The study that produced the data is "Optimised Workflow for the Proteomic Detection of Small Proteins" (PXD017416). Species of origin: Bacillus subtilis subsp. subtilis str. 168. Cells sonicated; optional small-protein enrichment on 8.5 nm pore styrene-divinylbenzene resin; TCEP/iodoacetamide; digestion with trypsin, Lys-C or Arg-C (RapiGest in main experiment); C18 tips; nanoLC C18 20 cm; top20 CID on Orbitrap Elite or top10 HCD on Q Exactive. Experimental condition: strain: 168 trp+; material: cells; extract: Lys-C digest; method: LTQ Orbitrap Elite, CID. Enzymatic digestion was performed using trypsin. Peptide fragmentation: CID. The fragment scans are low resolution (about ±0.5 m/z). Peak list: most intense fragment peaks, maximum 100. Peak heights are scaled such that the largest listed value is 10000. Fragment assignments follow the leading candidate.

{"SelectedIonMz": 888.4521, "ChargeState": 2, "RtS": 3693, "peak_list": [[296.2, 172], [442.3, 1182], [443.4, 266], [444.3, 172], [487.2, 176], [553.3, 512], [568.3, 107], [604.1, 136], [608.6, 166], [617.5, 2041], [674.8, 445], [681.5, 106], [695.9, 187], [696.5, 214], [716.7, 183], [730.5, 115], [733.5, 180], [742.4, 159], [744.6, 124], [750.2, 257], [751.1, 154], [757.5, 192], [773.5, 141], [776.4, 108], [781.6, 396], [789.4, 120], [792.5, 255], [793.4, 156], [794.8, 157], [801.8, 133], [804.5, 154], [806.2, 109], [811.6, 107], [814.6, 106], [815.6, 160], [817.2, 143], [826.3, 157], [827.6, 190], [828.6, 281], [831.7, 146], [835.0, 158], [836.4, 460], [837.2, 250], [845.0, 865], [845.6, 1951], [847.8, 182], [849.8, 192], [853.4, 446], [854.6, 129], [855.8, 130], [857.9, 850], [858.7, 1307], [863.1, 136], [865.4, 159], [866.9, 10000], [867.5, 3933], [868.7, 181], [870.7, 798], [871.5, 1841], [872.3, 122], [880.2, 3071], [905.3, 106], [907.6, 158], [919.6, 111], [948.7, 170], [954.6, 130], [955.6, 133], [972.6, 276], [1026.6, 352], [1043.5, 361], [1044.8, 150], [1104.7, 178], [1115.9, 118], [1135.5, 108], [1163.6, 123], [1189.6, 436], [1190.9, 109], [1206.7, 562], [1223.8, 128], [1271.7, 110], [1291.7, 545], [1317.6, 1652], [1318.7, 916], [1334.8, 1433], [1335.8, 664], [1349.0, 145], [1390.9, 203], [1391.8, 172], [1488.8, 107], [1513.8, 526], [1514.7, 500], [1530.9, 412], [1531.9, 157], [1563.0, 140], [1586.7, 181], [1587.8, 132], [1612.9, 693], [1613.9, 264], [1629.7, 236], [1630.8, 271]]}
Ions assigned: y_4 = 442.3, y_11++ = 617.5, b_7 = 828.6, b_9 = 972.6, b_10 = 1043.5, b_11 = 1206.7, b_12 = 1334.8, b_14 = 1530.9, b_15 = 1629.7, b_8-H2O = 867.5, b_10-NH3 = 1026.6, b_11-NH3 = 1189.6, b_12-NH3 = 1317.6, b_14-NH3 = 1513.8, b_15-NH3 = 1612.9, y_4 isotope = 443.4, b_12-NH3 isotope = 1318.7, b_12 isotope = 1335.8, b_14-NH3 isotope = 1514.7, b_14 isotope = 1531.9, b_15-NH3 isotope = 1613.9, b_15 isotope = 1630.8
Candidates:
* (+43.01)-GVVEDERGSAYQPVVK [80%]
Measured neutral mass: 1774.890 Da